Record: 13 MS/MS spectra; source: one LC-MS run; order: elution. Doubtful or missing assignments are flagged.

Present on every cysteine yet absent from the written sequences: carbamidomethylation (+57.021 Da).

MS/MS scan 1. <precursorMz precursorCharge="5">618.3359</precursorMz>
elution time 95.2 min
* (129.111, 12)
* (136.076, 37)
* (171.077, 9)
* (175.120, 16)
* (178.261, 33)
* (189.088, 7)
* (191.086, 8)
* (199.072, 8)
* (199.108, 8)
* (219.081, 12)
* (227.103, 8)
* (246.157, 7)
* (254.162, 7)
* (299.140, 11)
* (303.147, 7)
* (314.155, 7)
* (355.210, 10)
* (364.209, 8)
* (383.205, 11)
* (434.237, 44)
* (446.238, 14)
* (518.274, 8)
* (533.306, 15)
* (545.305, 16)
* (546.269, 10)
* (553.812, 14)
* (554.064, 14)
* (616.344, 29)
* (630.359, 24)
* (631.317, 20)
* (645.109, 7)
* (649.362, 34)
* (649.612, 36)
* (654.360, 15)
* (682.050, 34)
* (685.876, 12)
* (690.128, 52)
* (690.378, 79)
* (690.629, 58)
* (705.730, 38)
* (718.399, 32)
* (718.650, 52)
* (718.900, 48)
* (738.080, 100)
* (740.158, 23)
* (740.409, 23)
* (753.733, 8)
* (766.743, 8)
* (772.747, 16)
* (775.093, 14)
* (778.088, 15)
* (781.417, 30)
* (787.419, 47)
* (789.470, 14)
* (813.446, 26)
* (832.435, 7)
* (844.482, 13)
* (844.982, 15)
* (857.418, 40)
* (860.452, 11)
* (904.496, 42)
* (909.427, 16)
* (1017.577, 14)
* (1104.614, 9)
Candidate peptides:
  ESLYRPEPAAERPIAVPRPETPPVSTAR as its M+1 isotope [90%]
Theoretical neutral mass: 3085.6309 Da; Explained intensity: 39%; Backbone bonds with an ion: 13 of 27; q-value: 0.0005; Organism: Rhizobium etli; Measured neutral mass: 3086.643 Da (M+1 peak); Residues the ladder does not order: E1-R5, P6-E7, A10-R12, P13-V16, P17-E20, S25-T26
Identified fragments: imm Y 136.076, y1 175.120, a2 189.088, b2-H2O 199.072, y2 246.157, y7^2 364.209, int(RPE) 383.205, y4 434.237, y5 533.306, int(YRPE) 546.269, y6 630.359, b5-H2O 631.317, y12^2 654.360, y19^3 682.050, y20^3 705.730, y21^3 738.080, b20^3 753.733, b21^3 787.419, y23^3 813.446, b15-NH3^2 832.435, y16^2 844.482, y16^2+i 844.982, b7-H2O 857.418

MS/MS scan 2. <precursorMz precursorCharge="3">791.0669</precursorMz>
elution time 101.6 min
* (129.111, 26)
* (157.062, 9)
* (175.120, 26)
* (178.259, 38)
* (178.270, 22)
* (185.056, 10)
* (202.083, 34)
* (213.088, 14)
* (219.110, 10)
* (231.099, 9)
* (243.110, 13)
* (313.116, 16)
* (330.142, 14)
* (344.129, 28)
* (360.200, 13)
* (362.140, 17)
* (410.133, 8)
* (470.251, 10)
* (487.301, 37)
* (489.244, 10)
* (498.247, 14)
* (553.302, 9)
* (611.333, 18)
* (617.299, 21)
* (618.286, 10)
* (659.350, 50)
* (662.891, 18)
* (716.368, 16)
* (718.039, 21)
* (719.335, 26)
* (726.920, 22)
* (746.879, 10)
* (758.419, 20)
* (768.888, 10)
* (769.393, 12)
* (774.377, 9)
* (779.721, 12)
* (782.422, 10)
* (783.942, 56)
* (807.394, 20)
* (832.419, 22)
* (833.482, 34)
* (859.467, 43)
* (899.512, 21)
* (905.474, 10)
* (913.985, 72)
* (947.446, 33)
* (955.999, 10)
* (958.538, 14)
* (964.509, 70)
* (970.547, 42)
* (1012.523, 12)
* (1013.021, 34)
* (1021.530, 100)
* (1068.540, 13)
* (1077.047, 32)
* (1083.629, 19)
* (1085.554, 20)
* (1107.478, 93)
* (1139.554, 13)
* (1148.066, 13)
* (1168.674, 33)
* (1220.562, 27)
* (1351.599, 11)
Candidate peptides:
  SNQNTCVN[+0.9840]QRPLVTVGDVVNR [45%]
Measured neutral mass: 2370.179 Da
Identified fragments: y1 175.120, b2-NH3 185.056, b2 202.083, int(NQ) 243.110, b3-NH3 313.116, b3 330.142, y4 487.301, y6 659.350, y12^2 662.891, y13^2 726.920, y7 758.419, b14^2 807.394, y8 859.467, y16-NH3^2 905.474, y16^2 913.985, y17-NH3^2 955.999, y9 958.538, y17^2 964.509, y18-H2O^2 1012.523, y18-NH3^2 1013.021, y18^2 1021.530, y19-NH3^2 1077.047, y19^2 1085.554, y11 1168.674

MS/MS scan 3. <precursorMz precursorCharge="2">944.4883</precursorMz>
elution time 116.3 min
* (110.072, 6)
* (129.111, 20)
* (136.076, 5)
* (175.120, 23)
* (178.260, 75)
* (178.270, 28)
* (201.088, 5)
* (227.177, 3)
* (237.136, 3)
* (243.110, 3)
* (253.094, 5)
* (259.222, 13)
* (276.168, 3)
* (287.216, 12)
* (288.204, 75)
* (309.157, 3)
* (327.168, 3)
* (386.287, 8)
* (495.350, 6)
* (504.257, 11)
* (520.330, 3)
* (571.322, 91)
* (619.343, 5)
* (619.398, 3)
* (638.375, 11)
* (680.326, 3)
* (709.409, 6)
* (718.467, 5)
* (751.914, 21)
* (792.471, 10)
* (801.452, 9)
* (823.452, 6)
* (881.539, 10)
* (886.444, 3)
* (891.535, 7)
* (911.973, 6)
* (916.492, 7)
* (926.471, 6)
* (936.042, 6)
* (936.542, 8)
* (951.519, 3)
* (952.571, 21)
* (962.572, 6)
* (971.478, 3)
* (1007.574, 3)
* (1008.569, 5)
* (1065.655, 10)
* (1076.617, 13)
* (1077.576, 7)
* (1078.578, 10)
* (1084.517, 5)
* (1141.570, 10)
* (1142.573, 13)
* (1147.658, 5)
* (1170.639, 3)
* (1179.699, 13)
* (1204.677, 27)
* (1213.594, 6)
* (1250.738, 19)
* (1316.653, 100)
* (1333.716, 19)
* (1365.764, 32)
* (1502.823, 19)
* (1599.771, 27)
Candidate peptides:
  FRAEGLIETSPDPADLR as its M+1 isotope [85%]
Theoretical neutral mass: 1885.9534 Da; Explained intensity: 37%; Backbone bonds with an ion: 5 of 16; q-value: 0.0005; Organism: Rhizobium etli; Measured neutral mass: 1886.962 Da (M+1 peak); Residues the ladder does not order: F1-E4, G5-E8, T9-D12, P13-D15
Identified fragments: y1 175.120, y2 288.204, b4 504.257, y5 571.322, b8 916.492, y9 971.478, b12 1316.653, b15 1599.771

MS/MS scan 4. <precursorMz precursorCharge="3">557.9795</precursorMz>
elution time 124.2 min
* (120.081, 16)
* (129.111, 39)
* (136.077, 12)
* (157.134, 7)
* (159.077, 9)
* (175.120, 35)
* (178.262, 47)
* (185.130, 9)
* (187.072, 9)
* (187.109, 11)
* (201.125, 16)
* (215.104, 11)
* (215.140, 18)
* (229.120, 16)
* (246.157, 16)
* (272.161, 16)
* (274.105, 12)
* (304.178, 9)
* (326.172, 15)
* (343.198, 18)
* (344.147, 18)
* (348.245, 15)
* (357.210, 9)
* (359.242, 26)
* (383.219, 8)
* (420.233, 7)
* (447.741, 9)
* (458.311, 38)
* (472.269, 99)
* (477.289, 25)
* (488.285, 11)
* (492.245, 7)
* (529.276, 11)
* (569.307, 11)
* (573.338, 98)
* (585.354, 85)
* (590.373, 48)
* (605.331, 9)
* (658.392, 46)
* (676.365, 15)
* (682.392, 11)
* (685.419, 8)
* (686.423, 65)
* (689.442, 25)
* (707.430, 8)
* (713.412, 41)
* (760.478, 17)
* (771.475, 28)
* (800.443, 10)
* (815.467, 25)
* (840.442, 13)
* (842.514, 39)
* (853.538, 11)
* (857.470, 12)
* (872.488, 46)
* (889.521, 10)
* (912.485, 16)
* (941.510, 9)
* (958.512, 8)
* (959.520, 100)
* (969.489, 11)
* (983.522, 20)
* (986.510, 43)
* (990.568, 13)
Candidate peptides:
  RFPALQSGEIDVLAR [99%]
Theoretical neutral mass: 1670.9104 Da; Precursor error: +3.7 ppm; Explained intensity: 62%; Backbone bonds with an ion: 12 of 14; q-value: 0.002; Organism: Rhizobium etli; Measured neutral mass: 1670.917 Da; Residues the ladder does not order: R1-F2, P3-A4
Identified fragments: imm F 120.081, int(AL-CO) 157.134, int(GE-CO) 159.077, y1 175.120, int(AL) 185.130, int(GE) 187.072, int(DV-CO) 187.109, int(ID-CO) 201.125, int(DV) 215.104, int(ID) 229.120, y2 246.157, int(SGE) 274.105, b2 304.178, b6^2 357.210, y3 359.242, b3-H2O 383.219, b8-H2O^2 420.233, y4 458.311, b4 472.269, y5 573.338, b5 585.354, y13-NH3^2 676.365, a6 685.419, y6 686.423, b6 713.412, b7 800.443, y7 815.467, b8-NH3 840.442, b8 857.470, y8 872.488, y9-H2O 941.510, a9 958.512, y9 959.520, b9-NH3 969.489, b9 986.510

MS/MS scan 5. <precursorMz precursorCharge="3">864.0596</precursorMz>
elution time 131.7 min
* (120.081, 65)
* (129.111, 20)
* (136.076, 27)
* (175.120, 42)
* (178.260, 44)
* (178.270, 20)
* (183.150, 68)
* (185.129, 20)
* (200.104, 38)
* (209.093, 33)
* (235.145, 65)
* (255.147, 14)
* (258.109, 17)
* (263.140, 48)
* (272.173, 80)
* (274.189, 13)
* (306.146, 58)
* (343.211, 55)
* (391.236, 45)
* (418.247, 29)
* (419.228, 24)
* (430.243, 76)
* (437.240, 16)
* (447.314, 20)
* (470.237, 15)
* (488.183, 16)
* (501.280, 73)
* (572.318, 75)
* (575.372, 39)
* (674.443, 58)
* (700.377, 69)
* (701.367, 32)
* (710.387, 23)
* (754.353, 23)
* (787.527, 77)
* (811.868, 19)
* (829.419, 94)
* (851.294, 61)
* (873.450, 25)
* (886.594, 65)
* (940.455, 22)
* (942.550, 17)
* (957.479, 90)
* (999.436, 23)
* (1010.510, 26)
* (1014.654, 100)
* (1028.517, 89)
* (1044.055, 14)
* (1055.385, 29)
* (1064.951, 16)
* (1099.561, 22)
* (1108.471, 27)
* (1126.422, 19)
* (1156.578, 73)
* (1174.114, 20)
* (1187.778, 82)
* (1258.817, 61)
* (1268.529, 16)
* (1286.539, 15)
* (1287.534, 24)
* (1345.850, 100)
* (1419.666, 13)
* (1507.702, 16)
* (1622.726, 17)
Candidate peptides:
  Q[+0.9840]PPLPSGM[+15.9949]DTMDFGAAQEQAASAPR [50%]
  Q[+0.9840]PPLPSGMDTM[+15.9949]DFGAAQEQAASAPR [45%]
Localization is not certain.
Organism: Rhizobium etli; Measured neutral mass: 2589.157 Da
Identified fragments for the first candidate: imm F 120.081, y1 175.120, int(AQ) 200.104, b2-H2O 209.093, y2-NH3 255.147, int(QE) 258.109, y2 272.173, b3-H2O 306.146, y3 343.211, b4-H2O 419.228, y4 430.243, b4 437.240, y9-H2O^2 470.237, y5 501.280, y6 572.318, y7 700.377, y8 829.419, y9-NH3 940.455, y9 957.479, y10-H2O 1010.510, y10 1028.517, y11 1099.561, y12 1156.578, b12 1287.534

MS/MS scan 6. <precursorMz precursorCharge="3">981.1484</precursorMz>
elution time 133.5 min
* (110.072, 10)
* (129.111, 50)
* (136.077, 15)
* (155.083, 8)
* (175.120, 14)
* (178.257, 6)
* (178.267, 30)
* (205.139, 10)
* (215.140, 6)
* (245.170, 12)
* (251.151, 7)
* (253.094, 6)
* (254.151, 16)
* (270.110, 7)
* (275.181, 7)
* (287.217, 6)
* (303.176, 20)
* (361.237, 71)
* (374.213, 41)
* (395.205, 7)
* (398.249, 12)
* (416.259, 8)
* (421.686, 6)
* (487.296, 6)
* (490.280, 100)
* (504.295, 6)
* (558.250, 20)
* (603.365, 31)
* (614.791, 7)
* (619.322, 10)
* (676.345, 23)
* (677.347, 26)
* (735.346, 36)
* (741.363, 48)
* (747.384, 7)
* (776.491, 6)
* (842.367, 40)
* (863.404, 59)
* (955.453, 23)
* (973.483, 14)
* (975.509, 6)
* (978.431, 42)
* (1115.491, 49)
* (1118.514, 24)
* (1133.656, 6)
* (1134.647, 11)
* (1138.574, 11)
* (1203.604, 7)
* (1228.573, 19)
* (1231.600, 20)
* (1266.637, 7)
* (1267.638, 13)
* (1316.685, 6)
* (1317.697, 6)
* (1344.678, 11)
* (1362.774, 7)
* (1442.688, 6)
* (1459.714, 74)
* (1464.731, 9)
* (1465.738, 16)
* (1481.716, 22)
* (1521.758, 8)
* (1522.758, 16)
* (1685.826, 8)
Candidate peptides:
  REETGPGDLYLIDPGVIHDGAPGGEGYR as its M+1 isotope [90%]
Theoretical neutral mass: 2939.4050 Da; Explained intensity: 52%; Backbone bonds with an ion: 13 of 27; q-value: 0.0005; Organism: Rhizobium etli; Measured neutral mass: 2940.423 Da (M+1 peak); Residues the ladder does not order: R1-D8, P14-V16, G20-A21, P22-E25, G26-Y27
Identified fragments: imm H 110.072, imm Y 136.077, int(GP) 155.083, y1 175.120, int(IH) 251.151, int(HD) 253.094, int(PGV) 254.151, int(PGD) 270.110, y3 395.205, b8^2 421.686, int(PGVIH) 504.295, y11^2 558.250, y12^2 614.791, int(PGVIHD) 619.322, y7 735.346, y15^2 741.363, b8 842.367, y9 863.404, b9 955.453, b18-NH3^2 973.483, y10 978.431, y11 1115.491, b10 1118.514, a11 1203.604, y12 1228.573, b11 1231.600, a12 1316.685, a12+i 1317.697, b12 1344.678, b13-NH3 1442.688, b13 1459.714, y15 1481.716

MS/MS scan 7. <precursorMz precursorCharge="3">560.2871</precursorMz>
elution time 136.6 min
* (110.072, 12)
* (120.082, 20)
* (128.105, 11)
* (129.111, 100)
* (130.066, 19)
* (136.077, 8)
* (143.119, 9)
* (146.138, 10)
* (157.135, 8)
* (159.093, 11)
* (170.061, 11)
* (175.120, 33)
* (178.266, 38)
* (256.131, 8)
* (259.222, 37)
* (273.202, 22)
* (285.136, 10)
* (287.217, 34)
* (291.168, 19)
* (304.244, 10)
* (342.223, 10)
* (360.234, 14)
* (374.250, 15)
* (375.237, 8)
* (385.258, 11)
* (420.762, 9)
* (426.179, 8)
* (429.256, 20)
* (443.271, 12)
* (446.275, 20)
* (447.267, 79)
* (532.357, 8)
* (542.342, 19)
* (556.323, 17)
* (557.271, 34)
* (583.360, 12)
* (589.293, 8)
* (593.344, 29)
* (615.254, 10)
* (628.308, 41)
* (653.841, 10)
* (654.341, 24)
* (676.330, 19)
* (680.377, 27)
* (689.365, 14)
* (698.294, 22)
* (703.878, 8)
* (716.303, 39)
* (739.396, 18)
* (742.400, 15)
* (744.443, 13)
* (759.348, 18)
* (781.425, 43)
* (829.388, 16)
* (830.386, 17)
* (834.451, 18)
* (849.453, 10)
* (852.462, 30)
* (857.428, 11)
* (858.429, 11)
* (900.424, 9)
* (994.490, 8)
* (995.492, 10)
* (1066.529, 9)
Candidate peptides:
  AMAVLQAHDWPGNIR [75%]
Measured neutral mass: 1677.839 Da
Identified fragments: imm H 110.072, imm W 159.093, y1 175.120, y5 556.323, y11^2 653.841, y6 742.400, y7 857.428, y7+i 858.429, y8 994.490

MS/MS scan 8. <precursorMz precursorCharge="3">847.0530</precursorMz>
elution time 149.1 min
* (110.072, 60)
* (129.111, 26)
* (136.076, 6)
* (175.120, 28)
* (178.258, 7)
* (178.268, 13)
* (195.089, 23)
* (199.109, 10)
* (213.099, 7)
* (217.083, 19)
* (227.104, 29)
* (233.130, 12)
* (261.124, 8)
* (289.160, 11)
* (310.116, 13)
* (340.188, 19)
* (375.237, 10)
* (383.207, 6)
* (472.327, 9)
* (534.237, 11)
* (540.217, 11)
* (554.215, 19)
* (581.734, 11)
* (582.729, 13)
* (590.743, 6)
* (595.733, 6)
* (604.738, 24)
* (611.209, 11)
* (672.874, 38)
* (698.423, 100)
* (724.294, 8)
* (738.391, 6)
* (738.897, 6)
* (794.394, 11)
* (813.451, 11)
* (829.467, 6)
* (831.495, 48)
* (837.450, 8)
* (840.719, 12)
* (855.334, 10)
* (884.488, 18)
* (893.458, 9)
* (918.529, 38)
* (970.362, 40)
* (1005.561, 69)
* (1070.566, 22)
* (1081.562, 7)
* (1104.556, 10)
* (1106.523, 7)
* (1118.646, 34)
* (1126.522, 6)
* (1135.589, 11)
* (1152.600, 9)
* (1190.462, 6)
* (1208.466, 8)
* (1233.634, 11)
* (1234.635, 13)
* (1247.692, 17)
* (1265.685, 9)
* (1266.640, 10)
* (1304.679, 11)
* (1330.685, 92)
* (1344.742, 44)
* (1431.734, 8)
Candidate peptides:
  HGN[+0.9840]GEDIMDHTPYWADPELALR as its M+1 isotope [90%]
Theoretical neutral mass: 2537.1281 Da; Explained intensity: 53%; Backbone bonds with an ion: 15 of 21; Organism: Rhizobium etli; Measured neutral mass: 2538.137 Da (M+1 peak); Residues the ladder does not order: H1-G2, G4-D6, P17-E18, L19-L21
Identified fragments: imm H 110.072, imm Y 136.076, y1 175.120, b2 195.089, int(TP) 199.109, int(PE) 227.104, int(PY-CO) 233.130, int(PY) 261.124, b3 310.116, int(PEL) 340.188, y4 472.327, b10^2 554.215, b11-H2O^2 595.733, b11^2 604.738, b6 611.209, y6 698.423, b7 724.294, y7 813.451, p-H2O^3 840.719, b8 855.334, y8 884.488, b9 970.362, y9 1070.566, b11-H2O 1190.462, b11 1208.466, y10 1233.634, y10+i 1234.635, y11 1330.685, y12 1431.734

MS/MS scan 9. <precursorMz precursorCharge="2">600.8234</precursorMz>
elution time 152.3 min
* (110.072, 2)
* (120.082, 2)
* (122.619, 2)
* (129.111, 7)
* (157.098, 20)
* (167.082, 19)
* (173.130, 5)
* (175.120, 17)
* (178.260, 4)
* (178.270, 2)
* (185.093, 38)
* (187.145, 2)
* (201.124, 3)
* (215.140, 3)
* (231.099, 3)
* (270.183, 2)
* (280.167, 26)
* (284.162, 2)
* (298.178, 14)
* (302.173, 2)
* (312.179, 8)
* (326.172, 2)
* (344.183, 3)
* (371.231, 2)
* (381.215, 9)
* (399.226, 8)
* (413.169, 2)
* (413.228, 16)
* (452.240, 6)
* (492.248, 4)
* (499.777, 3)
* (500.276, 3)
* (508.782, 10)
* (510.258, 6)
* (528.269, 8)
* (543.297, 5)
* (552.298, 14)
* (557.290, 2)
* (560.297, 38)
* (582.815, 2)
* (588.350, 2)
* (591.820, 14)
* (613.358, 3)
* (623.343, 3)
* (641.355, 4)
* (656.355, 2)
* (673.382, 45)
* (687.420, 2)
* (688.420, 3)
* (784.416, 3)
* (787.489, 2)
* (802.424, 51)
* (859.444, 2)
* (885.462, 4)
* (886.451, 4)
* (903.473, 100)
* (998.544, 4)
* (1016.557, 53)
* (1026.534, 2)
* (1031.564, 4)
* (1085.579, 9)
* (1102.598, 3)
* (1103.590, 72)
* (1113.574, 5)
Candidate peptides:
  PSLTELFTHR [99%]
Theoretical neutral mass: 1199.6299 Da; Precursor error: +2.0 ppm; Explained intensity: 93%; Backbone bonds with an ion: 9 of 9; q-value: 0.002; Organism: Rhizobium etli; Measured neutral mass: 1199.632 Da; Residues the ladder does not order: none
Identified fragments: imm H 110.072, imm F 120.082, a2 157.098, b2-H2O 167.082, int(SL-CO) 173.130, y1 175.120, b2 185.093, int(LT-CO) 187.145, int(SL) 201.124, int(LT) 215.140, int(TE) 231.099, a3 270.183, b3-H2O 280.167, int(SLT-H2O) 284.162, b3 298.178, int(SLT) 302.173, y2 312.179, int(LTE-H2O) 326.172, int(LTE) 344.183, a4 371.231, b4-H2O 381.215, b4 399.226, y3 413.228, y7^2 452.240, y8-H2O^2 499.777, a5 500.276, y8^2 508.782, b5-H2O 510.258, b5 528.269, y9-H2O^2 543.297, y9^2 552.298, y4 560.297, p-H2O^2 591.820, a6 613.358, b6-H2O 623.343, b6 641.355, y5-NH3 656.355, y5 673.382, y6-H2O 784.416, y6 802.424, y7-H2O 885.462, y7-NH3 886.451, y7 903.473, y8-H2O 998.544, y8 1016.557, b9 1026.534, y9-H2O 1085.579, y9 1103.590

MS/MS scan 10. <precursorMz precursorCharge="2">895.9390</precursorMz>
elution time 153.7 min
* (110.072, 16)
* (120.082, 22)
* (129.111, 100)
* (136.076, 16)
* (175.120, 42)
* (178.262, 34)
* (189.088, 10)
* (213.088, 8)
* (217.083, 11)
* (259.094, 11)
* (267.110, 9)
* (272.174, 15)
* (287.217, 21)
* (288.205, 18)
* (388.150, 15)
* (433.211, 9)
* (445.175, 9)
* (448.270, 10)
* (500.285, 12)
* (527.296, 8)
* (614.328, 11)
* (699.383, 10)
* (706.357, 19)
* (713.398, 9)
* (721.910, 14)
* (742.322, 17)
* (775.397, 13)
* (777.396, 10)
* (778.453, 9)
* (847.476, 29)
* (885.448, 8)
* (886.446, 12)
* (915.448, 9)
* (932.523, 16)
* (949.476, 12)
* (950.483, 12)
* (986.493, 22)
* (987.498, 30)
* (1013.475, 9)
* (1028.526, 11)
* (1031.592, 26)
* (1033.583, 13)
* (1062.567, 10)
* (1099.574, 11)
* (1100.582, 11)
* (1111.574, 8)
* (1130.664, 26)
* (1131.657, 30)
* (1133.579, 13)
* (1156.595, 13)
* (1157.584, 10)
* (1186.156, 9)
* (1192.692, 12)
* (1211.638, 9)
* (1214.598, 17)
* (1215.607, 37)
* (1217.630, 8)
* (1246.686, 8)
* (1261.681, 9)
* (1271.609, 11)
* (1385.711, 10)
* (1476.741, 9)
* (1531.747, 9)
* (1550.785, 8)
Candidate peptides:
  EEFGIDITADAQPDLR as its M+1 isotope [99%]
Theoretical neutral mass: 1788.8530 Da; Explained intensity: 29%; Backbone bonds with an ion: 9 of 15; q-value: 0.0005; Organism: Rhizobium etli; Measured neutral mass: 1789.863 Da (M+1 peak); Residues the ladder does not order: F3-I5, A9-D10, A11-Q12, P13-D14
Identified fragments: imm F 120.082, y1 175.120, b2 259.094, y2 288.205, b3-H2O 388.150, int(FGID) 433.211, b4-H2O 445.175, y4 500.285, y6 699.383, y8 885.448, y8+i 886.446, y9 986.493, y9+i 987.498, y10 1099.574, y10+i 1100.582, y11 1214.598, y11+i 1215.607

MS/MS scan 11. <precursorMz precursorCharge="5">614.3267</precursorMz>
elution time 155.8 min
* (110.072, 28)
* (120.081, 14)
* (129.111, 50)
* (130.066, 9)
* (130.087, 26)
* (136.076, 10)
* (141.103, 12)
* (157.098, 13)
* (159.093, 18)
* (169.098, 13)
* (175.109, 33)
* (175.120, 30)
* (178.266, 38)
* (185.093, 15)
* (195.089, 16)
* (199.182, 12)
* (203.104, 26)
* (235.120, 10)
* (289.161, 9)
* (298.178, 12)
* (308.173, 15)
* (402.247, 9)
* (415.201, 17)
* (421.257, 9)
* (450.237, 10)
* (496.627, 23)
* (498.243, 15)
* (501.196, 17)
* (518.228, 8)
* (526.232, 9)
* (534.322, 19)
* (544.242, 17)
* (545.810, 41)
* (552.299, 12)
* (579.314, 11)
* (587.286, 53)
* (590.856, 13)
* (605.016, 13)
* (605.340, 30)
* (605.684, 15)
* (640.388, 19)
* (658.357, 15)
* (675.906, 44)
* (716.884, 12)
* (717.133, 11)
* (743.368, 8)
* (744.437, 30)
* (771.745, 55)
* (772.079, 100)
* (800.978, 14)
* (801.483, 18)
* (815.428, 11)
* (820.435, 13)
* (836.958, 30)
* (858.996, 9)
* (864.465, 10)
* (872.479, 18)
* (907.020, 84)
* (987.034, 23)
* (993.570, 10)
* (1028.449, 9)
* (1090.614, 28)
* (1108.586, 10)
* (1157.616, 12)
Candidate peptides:
  TTLLGHMPGWCPDIHAVGPWRPISLVR as its M+1 isotope [90%]
Theoretical neutral mass: 3065.5844 Da; Explained intensity: 56%; Backbone bonds with an ion: 12 of 26; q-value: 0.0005; Organism: Rhizobium etli; Measured neutral mass: 3066.597 Da (M+1 peak); Residues the ladder does not order: L3-H6, G9-W10, P12-D13, G18-V26
Identified fragments: imm H 110.072, int(VG) 157.098, imm W 159.093, a2 175.109, y1 175.120, b2-H2O 185.093, int(GH) 195.089, b2 203.104, b3-H2O 298.178, int(LGH) 308.173, int(LLGH) 421.257, y13^3 496.627, int(PGWC) 501.196, y14^3 534.322, y10^2 590.856, y16^3 605.016, b6-H2O 605.340, y11^2 640.388, y17^3 658.357, y12^2 675.906, y13^2 744.437, y20^3 771.745, y20^3+i 772.079, y14^2 800.978, y14^2+i 801.483, y21^3 815.428, y16^2 907.020, y17^2 987.034, y19^2 1108.586

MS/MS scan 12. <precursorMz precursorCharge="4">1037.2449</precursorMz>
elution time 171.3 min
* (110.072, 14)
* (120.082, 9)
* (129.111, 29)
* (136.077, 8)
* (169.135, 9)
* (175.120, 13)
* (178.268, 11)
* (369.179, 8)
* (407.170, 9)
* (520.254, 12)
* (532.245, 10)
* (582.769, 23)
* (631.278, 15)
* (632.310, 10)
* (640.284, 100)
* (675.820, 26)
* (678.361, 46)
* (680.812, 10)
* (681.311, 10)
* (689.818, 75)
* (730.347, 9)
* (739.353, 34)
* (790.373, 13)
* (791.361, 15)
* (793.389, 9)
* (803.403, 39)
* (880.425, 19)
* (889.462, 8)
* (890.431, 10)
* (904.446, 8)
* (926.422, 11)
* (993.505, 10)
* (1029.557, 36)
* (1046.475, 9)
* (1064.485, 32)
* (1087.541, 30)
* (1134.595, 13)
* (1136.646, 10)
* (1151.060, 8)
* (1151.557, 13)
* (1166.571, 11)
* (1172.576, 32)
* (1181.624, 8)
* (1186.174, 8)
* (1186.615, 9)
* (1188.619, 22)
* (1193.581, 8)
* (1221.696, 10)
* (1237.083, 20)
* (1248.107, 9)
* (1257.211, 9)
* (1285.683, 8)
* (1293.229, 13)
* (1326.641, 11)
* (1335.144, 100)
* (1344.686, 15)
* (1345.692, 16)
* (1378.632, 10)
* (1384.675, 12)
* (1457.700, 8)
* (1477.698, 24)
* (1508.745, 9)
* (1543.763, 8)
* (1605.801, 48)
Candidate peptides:
  DGPHLMFAGHTDVVPVGDEAAWTHPPFAAEISN[+0.9840]GELFGR [90%]
Theoretical neutral mass: 4144.9378 Da; Precursor error: +3.1 ppm; Explained intensity: 63%; Backbone bonds with an ion: 18 of 38; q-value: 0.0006; Organism: Rhizobium etli; Measured neutral mass: 4144.950 Da; Residues the ladder does not order: D1-H4, M6-G9, P15-V16, G17-D18, E19-H24, P26-A28, A29-E30, G34-G38
Identified fragments: imm H 110.072, imm F 120.082, y1 175.120, int(PVGD) 369.179, b4 407.170, b5 520.254, b10^2 532.245, b11^2 582.769, b12-H2O^2 631.278, b12^2 640.284, y6 678.361, b13-H2O^2 680.812, b13-H2O^2+i 681.311, b13^2 689.818, b14-H2O^2 730.347, b14^2 739.353, y7 793.389, y15^2 803.403, y8 880.425, y25^3 890.431, b9 926.422, y9 993.505, y21^2 1151.060, y21^2+i 1151.557, y11 1193.581, y23^2 1237.083, y25-NH3^2 1326.641, y25^2 1335.144, b13 1378.632, y26^2 1384.675, b14 1477.698, y14 1508.745, y15 1605.801

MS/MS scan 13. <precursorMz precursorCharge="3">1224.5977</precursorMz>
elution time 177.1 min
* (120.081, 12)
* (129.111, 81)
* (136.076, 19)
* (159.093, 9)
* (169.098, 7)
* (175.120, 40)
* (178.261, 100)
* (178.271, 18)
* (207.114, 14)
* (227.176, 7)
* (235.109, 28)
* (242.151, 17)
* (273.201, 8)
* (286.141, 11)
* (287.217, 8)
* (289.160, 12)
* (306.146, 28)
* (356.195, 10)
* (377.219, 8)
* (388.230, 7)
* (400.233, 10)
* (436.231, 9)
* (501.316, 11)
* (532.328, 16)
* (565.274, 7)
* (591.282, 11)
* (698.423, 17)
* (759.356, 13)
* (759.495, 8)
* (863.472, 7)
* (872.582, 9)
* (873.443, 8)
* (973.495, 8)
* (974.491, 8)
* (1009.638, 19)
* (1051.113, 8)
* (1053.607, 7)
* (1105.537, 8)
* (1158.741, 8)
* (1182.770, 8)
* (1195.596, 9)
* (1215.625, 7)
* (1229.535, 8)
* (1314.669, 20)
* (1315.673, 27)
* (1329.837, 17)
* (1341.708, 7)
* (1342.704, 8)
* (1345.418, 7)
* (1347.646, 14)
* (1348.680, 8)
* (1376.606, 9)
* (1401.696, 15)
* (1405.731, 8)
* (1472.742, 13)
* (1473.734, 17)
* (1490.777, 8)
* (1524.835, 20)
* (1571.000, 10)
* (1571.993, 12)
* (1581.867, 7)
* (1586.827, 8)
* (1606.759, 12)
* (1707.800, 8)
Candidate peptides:
  LQNFYSCVGLVIEECTGLLASPIMTIGHEGFGR as its M+3 isotope [65%]
  LQN[+0.9840]FYSCVGLVIEECTGLLASPIMTIGHEGFGR as its M+2 isotope [25%]
A deamidated peptide is hard to tell from a heavier isotope of the unmodified one.
Organism: Rhizobium etli; Measured neutral mass: 3670.771 Da (M+3 peak)
Identified fragments for the first candidate: imm F 120.081, imm Y 136.076, y1 175.120, b2 242.151, b3 356.195, y4 436.231, y5 565.274, y7 759.356, y9 973.495, y9+i 974.491, y12 1314.669, y12+i 1315.673, y13 1401.696, y14 1472.742, y14+i 1473.734

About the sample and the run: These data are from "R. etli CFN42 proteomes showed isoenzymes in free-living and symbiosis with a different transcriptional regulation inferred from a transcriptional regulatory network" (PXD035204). The sample analysed here came from Rhizobium etli CFN 42. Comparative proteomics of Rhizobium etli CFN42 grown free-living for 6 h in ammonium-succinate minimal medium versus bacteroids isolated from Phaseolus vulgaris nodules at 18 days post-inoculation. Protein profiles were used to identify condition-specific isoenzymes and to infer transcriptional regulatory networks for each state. Sample conditions: strain: CFN42; material: bacteroids from root nodules; setting: symbiosis with Phaseolus vulgaris; time: 18 days post-inoculation. For digestion, trypsin was used. Mass spectrometer: LTQ. Fragmentation method: HCD.